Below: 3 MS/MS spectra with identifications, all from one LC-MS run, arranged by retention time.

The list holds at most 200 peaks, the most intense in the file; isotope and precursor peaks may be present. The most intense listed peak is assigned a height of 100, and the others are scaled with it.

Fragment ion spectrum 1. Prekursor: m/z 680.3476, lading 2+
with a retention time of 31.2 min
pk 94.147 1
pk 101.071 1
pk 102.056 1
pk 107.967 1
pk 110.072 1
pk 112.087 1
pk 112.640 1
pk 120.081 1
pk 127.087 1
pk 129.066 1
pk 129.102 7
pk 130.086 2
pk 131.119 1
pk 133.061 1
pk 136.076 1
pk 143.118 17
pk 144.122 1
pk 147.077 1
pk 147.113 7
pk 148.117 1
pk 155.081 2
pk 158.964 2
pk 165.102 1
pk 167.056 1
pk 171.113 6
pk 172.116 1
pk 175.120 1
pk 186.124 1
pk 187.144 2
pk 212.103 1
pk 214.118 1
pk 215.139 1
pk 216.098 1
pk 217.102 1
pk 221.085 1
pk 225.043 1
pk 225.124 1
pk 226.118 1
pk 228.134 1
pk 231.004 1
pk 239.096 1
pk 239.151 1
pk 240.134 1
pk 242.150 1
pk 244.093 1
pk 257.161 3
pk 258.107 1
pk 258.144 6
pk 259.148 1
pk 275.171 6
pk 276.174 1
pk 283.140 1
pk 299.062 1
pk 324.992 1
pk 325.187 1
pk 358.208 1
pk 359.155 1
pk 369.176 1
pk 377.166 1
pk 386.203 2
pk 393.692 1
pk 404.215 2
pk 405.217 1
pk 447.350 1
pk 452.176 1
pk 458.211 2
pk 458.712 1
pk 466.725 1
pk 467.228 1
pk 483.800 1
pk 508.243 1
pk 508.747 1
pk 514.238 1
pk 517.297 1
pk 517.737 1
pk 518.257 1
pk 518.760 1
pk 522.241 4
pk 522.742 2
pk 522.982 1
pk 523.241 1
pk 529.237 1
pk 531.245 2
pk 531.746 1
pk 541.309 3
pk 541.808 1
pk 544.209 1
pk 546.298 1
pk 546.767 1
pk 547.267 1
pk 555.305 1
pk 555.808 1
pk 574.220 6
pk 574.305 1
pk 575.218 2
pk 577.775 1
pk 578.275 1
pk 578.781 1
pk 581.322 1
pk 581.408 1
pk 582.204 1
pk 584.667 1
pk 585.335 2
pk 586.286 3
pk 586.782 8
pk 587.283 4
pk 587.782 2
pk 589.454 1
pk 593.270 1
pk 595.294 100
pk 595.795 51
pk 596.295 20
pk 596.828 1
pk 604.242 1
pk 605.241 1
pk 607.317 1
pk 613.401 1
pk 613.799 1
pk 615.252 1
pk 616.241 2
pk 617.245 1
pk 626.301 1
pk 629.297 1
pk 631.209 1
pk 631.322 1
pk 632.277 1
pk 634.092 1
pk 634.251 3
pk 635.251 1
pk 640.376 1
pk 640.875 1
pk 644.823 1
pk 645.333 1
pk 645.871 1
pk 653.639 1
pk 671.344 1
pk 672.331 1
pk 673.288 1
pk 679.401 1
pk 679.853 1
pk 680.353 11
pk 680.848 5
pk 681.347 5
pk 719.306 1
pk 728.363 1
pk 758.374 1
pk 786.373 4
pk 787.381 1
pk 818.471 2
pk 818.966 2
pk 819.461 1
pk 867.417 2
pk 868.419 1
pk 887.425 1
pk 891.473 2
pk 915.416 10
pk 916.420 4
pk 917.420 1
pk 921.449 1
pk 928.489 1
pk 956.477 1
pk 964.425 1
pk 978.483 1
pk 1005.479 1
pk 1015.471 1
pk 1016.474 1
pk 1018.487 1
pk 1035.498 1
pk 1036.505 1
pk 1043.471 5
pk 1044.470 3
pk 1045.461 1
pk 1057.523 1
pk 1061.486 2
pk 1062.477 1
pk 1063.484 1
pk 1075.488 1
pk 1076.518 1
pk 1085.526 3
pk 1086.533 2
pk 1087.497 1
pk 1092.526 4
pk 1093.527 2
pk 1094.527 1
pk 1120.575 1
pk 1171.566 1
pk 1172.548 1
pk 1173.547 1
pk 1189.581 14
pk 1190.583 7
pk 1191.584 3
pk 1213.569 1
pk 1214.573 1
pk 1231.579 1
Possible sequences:
1) AVPGGGC[+45.9877]RVIEQK: 90%
Taxon: Homo sapiens
Fragment assignments: 595.294 y11(2+); 595.795 y11(2+) M+1; 596.295 y11(2+) M+2; 143.118 a2; 1189.581 y11; 586.782 y11-NH3(2+); 1190.583 y11 M+1; 147.113 y1; 129.102 y1-H2O; 171.113 b2; 275.171 y2; 574.220 PGGGC[+45.9877]R internal; 258.144 y2-NH3; 1092.526 y10; 587.283 y11-NH3(2+) M+1; 257.161 y2-H2O; 586.286 y11-H2O(2+); 1191.584 y11 M+2; 1085.526 b11; 386.203 y3-H2O; 155.081 PG internal; 130.086 y1-NH3; 1093.527 y10 M+1; 1086.533 b11 M+1; 587.782 y11-NH3(2+) M+2; 575.218 PGGGC[+45.9877]R internal M+1; 404.215 y3; 1035.498 y9; 101.071 immonium Q; 644.823 y12(2+); 546.767 y10(2+); 956.477 b10; 518.257 y9(2+); 1172.548 y11-NH3; 547.267 y10(2+) M+1; 276.174 y2 M+1; 144.122 a2 M+1; 1213.569 b12; 1094.527 y10 M+2; 212.103 PGG internal; 1036.505 y9 M+1; 259.148 y2-NH3 M+1; 978.483 y8; 517.297 y4; 1171.566 y11-H2O; 518.760 y9(2+) M+1; 258.107 EQ internal; 1214.573 b12 M+1; 1057.523 a11; 1018.487 y9-NH3; 928.489 a10; 671.344 parent-H2O(2+); 1173.547 y11-NH3 M+1; 172.116 b2 M+1; 127.087 PG-CO internal; 405.217 y3 M+1; 325.187 b4; 148.117 y1 M+1; 112.087 immonium R-NH3; 102.056 immonium E

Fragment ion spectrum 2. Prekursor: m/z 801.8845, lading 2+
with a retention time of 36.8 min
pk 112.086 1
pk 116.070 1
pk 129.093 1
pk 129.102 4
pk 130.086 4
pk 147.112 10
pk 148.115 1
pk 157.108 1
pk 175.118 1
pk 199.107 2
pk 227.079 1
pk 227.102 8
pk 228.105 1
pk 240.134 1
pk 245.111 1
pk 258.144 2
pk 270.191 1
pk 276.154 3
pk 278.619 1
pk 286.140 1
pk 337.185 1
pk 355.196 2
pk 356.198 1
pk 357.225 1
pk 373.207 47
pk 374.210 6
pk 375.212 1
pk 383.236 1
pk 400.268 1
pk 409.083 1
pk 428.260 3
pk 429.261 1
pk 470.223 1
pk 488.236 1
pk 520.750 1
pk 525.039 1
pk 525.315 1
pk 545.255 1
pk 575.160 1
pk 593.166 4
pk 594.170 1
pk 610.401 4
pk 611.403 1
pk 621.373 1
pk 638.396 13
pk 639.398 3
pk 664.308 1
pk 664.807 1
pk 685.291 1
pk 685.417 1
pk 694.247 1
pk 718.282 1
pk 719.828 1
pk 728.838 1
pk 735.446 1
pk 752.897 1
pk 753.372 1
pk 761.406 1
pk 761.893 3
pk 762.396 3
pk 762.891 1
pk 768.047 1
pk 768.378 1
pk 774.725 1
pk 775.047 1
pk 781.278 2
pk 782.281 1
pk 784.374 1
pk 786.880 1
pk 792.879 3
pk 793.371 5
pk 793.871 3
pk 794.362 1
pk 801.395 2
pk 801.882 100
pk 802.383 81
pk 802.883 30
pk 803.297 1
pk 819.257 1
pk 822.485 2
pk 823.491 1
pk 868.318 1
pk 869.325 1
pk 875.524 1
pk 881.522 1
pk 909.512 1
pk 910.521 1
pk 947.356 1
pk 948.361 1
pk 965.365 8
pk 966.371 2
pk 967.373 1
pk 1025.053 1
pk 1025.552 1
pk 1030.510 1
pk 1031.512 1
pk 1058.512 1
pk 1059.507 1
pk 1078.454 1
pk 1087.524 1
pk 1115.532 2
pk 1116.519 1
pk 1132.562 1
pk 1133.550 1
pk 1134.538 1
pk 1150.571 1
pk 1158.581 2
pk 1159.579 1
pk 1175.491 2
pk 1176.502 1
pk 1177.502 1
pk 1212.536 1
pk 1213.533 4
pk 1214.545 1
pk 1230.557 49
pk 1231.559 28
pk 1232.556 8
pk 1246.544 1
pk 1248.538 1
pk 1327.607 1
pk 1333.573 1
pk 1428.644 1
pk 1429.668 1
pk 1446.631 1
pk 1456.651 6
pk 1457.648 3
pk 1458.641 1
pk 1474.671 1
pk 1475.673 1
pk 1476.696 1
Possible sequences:
1) RLSAPLPSSC[+45.9877]GDPEK: 90%
Taxon: Homo sapiens
Fragment assignments: 801.882 parent(2+); 802.383 parent(2+) M+1; 1230.557 b12; 373.207 y3; 802.883 parent(2+) M+2; 1231.559 b12 M+1; 638.396 b6; 147.112 y1; 227.102 PE internal; 965.365 y9; 1232.556 b12 M+2; 374.210 y3 M+1; 1456.651 b14; 793.371 parent-NH3(2+); 1213.533 b12-NH3; 610.401 a6; 130.086 y1-NH3; 129.102 y1-H2O; 593.166 PSSC[+45.9877]GD internal; 639.398 b6 M+1; 276.154 y2; 793.871 parent-NH3(2+) M+1; 1457.648 b14 M+1; 428.260 b4; 792.879 parent-H2O(2+); 966.371 y9 M+1; 199.107 PE-CO internal; 355.196 y3-H2O; 258.144 y2-H2O; 1115.532 b11; 822.485 b8; 781.278 y7; 1175.491 y11; 1214.545 b12-NH3 M+1; 545.255 y5; 1058.512 b10; 909.512 b9; 694.247 y6; 1212.536 b12-H2O; 488.236 y4; 1458.641 b14 M+2; 400.268 a4; 947.356 y9-H2O; 594.170 PSSC[+45.9877]GD internal M+1; 1176.502 y11 M+1; 611.403 a6 M+1; 228.105 PE internal M+1; 357.225 b3; 1030.510 a10; 429.261 b4 M+1; 621.373 b6-NH3; 270.191 b2; 735.446 b7; 868.318 y8; 1428.644 y14-H2O; 967.373 y9 M+2; 881.522 a9; 910.521 b9 M+1; 823.491 b8 M+1; 525.315 b5; 1059.507 b10 M+1; 470.223 y4-H2O; 664.308 b13(2+); 1177.502 y11 M+2; 148.115 y1 M+1; 375.212 y3 M+2; 1333.573 y13; 782.281 y7 M+1; 1246.544 y12; 1327.607 b13; 356.198 y3-H2O M+1; 719.828 b14-H2O(2+); 869.325 y8 M+1; 1031.512 a10 M+1; 948.361 y9-H2O M+1; 1078.454 y10; 728.838 b14(2+); 520.750 b10-H2O(2+); 664.807 b13(2+) M+1; 112.086 immonium R-NH3; 409.083 SC[+45.9877]GD internal

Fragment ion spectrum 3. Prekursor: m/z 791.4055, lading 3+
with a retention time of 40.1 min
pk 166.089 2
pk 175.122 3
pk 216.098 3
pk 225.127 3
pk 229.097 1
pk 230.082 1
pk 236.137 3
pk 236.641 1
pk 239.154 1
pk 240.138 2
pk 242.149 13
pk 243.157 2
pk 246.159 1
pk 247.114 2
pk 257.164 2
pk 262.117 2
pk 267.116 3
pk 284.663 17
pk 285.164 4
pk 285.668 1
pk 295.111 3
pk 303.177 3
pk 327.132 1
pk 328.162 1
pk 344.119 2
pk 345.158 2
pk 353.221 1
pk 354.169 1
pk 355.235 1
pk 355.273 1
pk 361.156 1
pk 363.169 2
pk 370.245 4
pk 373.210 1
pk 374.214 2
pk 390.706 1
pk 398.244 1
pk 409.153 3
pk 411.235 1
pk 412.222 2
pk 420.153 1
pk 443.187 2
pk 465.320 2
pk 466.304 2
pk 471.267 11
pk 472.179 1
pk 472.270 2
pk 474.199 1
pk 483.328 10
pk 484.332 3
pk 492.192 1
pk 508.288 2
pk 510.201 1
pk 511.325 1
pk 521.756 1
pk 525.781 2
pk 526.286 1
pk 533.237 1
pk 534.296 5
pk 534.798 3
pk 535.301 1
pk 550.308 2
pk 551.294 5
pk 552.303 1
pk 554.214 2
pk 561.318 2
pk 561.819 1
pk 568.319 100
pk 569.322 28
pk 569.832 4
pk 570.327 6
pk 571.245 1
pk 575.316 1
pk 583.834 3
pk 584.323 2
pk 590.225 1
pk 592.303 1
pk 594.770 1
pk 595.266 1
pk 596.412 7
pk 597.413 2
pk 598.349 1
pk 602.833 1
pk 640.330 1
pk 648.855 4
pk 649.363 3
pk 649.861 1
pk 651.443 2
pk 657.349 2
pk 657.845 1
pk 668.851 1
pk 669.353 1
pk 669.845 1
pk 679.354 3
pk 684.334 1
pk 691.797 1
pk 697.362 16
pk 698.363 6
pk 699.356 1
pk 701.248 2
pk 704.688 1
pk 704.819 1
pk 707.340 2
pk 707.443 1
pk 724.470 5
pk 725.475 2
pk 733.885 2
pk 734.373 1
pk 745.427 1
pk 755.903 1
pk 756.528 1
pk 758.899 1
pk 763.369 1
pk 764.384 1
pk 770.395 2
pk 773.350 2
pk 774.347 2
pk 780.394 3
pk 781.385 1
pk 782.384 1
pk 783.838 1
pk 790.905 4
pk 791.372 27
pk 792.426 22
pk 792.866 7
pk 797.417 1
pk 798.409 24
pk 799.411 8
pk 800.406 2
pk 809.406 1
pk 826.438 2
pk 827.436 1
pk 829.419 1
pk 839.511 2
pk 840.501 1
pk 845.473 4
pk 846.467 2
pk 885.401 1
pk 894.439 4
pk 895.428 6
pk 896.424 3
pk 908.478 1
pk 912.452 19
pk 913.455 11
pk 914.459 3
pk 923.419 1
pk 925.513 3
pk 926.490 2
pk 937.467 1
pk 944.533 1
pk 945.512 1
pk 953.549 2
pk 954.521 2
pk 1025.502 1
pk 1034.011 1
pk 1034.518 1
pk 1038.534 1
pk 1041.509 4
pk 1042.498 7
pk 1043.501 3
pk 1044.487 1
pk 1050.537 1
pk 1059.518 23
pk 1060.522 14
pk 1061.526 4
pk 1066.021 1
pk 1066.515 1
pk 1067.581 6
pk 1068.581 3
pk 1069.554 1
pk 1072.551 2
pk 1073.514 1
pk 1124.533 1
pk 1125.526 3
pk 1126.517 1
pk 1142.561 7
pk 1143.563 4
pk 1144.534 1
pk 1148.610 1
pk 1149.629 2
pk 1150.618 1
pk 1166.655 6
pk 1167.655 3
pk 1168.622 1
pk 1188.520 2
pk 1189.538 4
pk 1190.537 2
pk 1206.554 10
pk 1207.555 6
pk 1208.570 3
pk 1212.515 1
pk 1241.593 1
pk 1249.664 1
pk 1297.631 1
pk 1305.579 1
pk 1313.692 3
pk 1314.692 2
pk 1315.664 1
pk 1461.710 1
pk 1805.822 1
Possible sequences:
1) LQKLLQDNNVM[+15.9949]FNTEPPAGAR: 99%
Modified residues: oxidation on M11; Taxon: Homo sapiens
Fragment assignments: 568.319 y6; 569.322 y6 M+1; 798.409 y8; 1059.518 y10; 912.452 y9; 284.663 y6(2+); 697.362 y7; 1060.522 y10 M+1; 242.149 b2; 471.267 y5; 913.455 y9 M+1; 483.328 b4; 1206.554 y11; 799.411 y8 M+1; 1142.561 y11-CH4SO; 596.412 b5; 1042.498 y10-NH3; 570.327 y6 M+2; 895.428 y9-NH3; 1166.655 b10; 698.363 y7 M+1; 1067.581 b9; 1207.555 y11 M+1; 534.296 b9(2+); 724.470 b6; 551.294 y6-NH3; 1143.563 y11-CH4SO M+1; 894.439 y9-H2O; 285.164 y3-H2O; 1041.509 y10-H2O; 1189.538 y11-NH3; 1061.526 y10 M+2; 370.245 b3; 1167.655 b10 M+1; 1068.581 b9 M+1; 303.177 y3; 583.834 b10(2+); 295.111 M[+15.9949]F internal; 409.153 M[+15.9949]FN internal; 914.459 y9 M+2; 896.424 y9-NH3 M+1; 1313.692 b11; 1043.501 y10-NH3 M+1; 236.137 y5(2+); 679.354 y7-H2O; 267.116 M[+15.9949]F-CO internal; 780.394 y8-H2O; 534.798 b9(2+) M+1; 216.098 NT internal; 484.332 b4 M+1; 1149.629 b10-NH3; 1314.692 b11 M+1; 262.117 FN internal; 1190.537 y11-NH3 M+1; 597.413 b5 M+1; 725.475 b6 M+1; 472.270 y5 M+1; 465.320 b4-H2O; 344.119 DNN internal; 443.187 DNNV internal; 953.549 b8; 374.214 y4; 466.304 b4-NH3; 657.349 b11(2+); 525.781 b9-NH3(2+); 345.158 FNT-H2O internal; 363.169 FNT internal; 355.273 KLL internal; 535.301 b9(2+) M+2; 575.316 b10-NH3(2+); 353.221 b3-NH3; 595.266 y11-NH3(2+); 390.706 y8-H2O(2+); 521.756 y10-NH3(2+); 526.286 b9-NH3(2+) M+1; 657.845 b11(2+) M+1; 510.201 M[+15.9949]FNT internal; 328.162 NNV internal; 781.385 y8-NH3; 246.159 y2; 355.235 LLQ internal; 472.179 QDNN internal; 236.641 y5(2+) M+1; 829.419 b14-H2O(2+); 594.770 y11-H2O(2+); 707.443 b6-NH3; 361.156 NVM[+15.9949] internal

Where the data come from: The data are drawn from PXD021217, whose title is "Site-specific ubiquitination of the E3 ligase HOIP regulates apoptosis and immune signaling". Organism(s): Homo sapiens. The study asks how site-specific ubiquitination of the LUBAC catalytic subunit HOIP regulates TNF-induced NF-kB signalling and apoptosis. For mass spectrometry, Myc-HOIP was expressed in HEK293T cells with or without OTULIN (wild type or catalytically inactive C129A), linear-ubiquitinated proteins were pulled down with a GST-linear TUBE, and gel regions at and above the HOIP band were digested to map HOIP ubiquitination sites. Recorded for this sample: strain: HEK293T; material: cells; extract: GST-linear TUBE pulldown, in-gel tryptic digest. Digestion enzyme: trypsin. Fragmentation was carried out by HCD, with Q Exactive as the instrument.